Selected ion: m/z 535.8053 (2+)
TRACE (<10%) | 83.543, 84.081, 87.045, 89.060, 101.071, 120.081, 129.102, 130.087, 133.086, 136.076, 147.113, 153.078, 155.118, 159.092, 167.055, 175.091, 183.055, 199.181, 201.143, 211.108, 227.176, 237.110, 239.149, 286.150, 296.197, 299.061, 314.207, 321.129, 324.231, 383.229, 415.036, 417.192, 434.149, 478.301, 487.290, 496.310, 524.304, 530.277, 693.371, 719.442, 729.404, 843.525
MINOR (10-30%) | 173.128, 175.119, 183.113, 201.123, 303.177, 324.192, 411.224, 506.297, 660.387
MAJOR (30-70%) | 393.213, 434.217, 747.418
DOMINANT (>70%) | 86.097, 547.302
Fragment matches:
y1 +R: 175.119
y2 +Q: 303.177
y3 +M: 434.217
y4 +L: 547.302
y5 +I: 660.387
y6 +S: 747.418
b2 +E[-18.0106]V: 211.108
b3 +I: 324.192
b4 +S: 411.224
b5 +I: 524.304
y2-17: 286.150
y3-17: 417.192
y4-17: 530.277
y6-18: 729.404
b4-18: 393.213
b5-18: 506.297
a2: 183.113
a3: 296.197
a4: 383.229
a5: 496.310
int(IS-28): 173.128
int(IL-28): 199.181
int(IS): 201.123
int(IL): 227.176
int(ISI): 314.207
L/I immonium: 86.097
Q immonium: 101.071
Sequences that fit: {"E[-18.0106]VISILMQR": "85%"}
Formula: C47H83N13O13S; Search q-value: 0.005; Precursor neutral mass: 1069.596 Da

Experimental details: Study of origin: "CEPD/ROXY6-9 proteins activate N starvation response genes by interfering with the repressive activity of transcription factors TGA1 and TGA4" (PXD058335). Species sampled: Arabidopsis thaliana. Sample conditions: strain: Col-0; material: root; treatment: biotin 150 µM, 1 h; extract: streptavidin pull-down of biotinylated proteins. The proteins had been digested by trypsin. Run on Q Exactive HF. Fragment m/z values are singly charged equivalents where a charge could be assigned, and as recorded otherwise.